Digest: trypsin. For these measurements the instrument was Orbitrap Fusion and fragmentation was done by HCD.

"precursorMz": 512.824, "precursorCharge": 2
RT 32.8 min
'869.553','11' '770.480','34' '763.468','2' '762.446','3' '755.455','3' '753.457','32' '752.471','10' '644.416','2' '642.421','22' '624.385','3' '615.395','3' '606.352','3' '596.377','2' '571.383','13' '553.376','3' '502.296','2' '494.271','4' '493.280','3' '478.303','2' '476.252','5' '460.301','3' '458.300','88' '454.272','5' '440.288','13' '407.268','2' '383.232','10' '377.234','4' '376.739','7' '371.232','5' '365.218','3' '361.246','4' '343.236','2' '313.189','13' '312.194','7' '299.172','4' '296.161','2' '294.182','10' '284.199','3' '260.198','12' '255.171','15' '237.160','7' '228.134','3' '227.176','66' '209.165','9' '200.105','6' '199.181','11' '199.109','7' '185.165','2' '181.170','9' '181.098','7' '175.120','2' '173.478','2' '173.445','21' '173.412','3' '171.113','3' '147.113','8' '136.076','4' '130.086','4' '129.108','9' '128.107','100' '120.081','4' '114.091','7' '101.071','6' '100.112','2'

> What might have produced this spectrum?
(+42.01)-IVQALPTIK [0.85]

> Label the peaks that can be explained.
{"147.113": "y1+", "260.198": "y2+", "361.246": "y3+", "458.300": "y4+", "571.383": "y5+", "642.421": "y6+", "770.480": "y7+", "869.553": "y8+", "255.171": "b2+", "383.232": "b3+", "454.272": "b4+", "130.086": "y1-NH3+", "343.236": "y3-H2O+", "440.288": "y4-H2O+", "553.376": "y5-H2O+", "752.471": "y7-H2O+", "753.457": "y7-NH3+", "376.739": "y7-H2O++", "377.234": "y7-NH3++", "237.160": "b2-H2O+", "365.218": "b3-H2O+", "128.107": "a1+", "227.176": "a2+", "171.113": "internal PT-CO", "181.098": "internal PT-H2O", "199.109": "internal PT", "200.105": "internal QA", "228.134": "internal VQ", "294.182": "internal LPT-H2O", "299.172": "internal VQA", "312.194": "internal LPT", "313.189": "internal QAL", "101.071": "Imm-Q"}

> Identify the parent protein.
Phosphoglycerate kinase (pgk, Q8RFN7), residues 36 to 44.

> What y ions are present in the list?
y1, y2, y3, y4, y5, y6, y7 and y8.

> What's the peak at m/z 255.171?
m/z 255.171, ion b2+, the first 2 residues (IV), charge 1+.